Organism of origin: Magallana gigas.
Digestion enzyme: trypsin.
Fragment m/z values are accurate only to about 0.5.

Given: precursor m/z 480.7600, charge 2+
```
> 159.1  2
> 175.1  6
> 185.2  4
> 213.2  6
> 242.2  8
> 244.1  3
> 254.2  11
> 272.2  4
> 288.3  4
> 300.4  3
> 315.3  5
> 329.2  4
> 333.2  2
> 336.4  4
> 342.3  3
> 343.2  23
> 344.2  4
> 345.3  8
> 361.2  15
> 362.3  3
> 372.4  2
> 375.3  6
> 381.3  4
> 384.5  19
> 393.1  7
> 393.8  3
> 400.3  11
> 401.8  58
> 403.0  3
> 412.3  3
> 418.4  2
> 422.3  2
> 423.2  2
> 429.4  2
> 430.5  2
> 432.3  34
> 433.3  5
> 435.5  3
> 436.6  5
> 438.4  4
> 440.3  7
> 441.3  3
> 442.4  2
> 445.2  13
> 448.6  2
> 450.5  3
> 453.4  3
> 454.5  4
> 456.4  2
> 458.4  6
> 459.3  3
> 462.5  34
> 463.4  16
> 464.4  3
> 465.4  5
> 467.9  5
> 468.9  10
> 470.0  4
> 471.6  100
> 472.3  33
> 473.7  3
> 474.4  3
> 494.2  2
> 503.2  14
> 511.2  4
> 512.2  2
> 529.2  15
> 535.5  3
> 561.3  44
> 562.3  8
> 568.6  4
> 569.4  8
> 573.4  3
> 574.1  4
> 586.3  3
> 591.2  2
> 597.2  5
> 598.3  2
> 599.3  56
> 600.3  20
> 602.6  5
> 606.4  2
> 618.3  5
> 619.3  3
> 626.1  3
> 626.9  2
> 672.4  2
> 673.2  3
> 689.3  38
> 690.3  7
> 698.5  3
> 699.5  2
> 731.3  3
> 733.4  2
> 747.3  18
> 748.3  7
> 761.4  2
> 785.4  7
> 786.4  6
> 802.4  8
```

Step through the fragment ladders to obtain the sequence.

The precursor appears at m/z 480.7600 with charge 2+; its neutral mass is 959.505 Da.

Start at 19.018 (water plus a proton) and follow the y series from the C-terminus:
y1 175.1: +156.1 = R
y2 288.3: +113.2 = L/I
y3 375.3: +87.0 = S
y4 432.3: +57.0 = G
y5 561.3: +129.0 = E
y6 689.3: +128.0 = K/Q
y7 802.4: +113.1 = L/I
Beyond the last y ion, up to the whole peptide (MH+): 158.1 = a mass that would fit A + S, or G + T

b series, N-terminal end first, starting from the mass of a proton (1.007):
b2 159.1: +158.1 = a mass that would fit A + S, or G + T
b4 400.3: +241.2 = a mass that would fit K/Q + L/I
b5 529.2: +128.9 = E
b6 586.3: +57.1 = G
b7 673.2: +86.9 = S
The last b ion falls 269.3 short of MH+ minus water, which corresponds to a mass that would fit L/I + R

That gives {158.1}L(K/Q)EGSLR; these steps do not settle the rest. Mass does not tell L from I, so L stands for either.

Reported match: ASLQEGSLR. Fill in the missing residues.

AS weighs 158.069, for the gap of 158.1.
The whole peptide comes to 959.504 Da, against 959.505 measured.

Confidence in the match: 0.99
Peak labels: 175.1: y1; 288.3: y2; 375.3: y3; 432.3: y4; 561.3: y5; 689.3: y6; 802.4: y7; 401.8: y7^2; 445.2: y8^2; 159.1: b2; 400.3: b4; 529.2: b5; 586.3: b6; 673.2: b7; 672.4: y6-17; 785.4: y7-17; 254.2: b3-18; 511.2: b5-18; 471.6: prec-18^2; 433.3: y4 13C; 562.3: y5 13C; 690.3: y6 13C